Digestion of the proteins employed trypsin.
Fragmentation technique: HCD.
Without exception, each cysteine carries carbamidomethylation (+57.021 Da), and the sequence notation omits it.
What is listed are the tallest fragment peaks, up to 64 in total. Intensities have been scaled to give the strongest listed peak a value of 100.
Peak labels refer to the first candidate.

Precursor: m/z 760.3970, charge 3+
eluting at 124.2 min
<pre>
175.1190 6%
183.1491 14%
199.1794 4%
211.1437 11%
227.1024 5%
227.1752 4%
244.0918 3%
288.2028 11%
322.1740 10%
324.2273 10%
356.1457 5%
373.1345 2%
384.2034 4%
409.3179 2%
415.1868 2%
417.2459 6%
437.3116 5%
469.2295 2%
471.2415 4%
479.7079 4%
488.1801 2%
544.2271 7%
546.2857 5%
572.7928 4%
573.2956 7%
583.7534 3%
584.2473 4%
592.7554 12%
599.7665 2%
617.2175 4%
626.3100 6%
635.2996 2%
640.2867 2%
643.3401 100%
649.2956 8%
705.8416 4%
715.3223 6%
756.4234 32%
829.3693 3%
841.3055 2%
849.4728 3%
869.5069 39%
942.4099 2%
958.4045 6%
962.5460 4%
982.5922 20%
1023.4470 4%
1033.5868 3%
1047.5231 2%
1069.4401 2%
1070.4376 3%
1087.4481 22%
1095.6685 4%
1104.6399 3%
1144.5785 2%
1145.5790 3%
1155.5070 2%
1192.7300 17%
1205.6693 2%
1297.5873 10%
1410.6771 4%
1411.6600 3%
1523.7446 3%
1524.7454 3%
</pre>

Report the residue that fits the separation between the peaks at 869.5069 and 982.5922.
The peaks are 113.0853 apart, matching leucine or isoleucine (L/I) with residue mass 113.0841.

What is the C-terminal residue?
R, arginine.

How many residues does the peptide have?
Length: 19 residues.

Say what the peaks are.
{"175.12": "y1", "183.15": "internal PL-CO", "199.18": "internal LL-CO", "211.14": "internal PL", "227.10": "internal EP", "227.18": "internal LL", "244.09": "internal NE", "288.20": "y2", "322.17": "y5^2", "324.23": "internal PLL", "356.15": "internal EEP", "373.13": "internal NEE", "384.20": "b3", "415.19": "b7^2", "417.25": "y3", "437.31": "internal PLLL", "469.23": "internal EEPL", "479.71": "b8^2", "488.18": "internal PM[+15.9949]NE", "544.23": "b9^2", "546.29": "y4", "583.75": "b10-H2O^2", "584.25": "b10-NH3^2", "592.76": "b10^2", "626.31": "y5-NH3", "640.29": "b11-H2O^2", "643.34": "y5", "649.30": "b11^2", "705.84": "b12^2", "715.32": "b6", "756.42": "y6", "829.37": "b7", "869.51": "y7", "958.40": "b8", "982.59": "y8", "1023.45": "b9-CH4SO", "1069.44": "b9-H2O", "1087.45": "b9", "1095.67": "y9", "1192.73": "y10", "1297.59": "b11", "1410.68": "b12", "1523.74": "b13", "1524.75": "b13 13C"}

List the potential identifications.
VFHSPM[+15.9949]NEEPLLLIPEELR - 0.99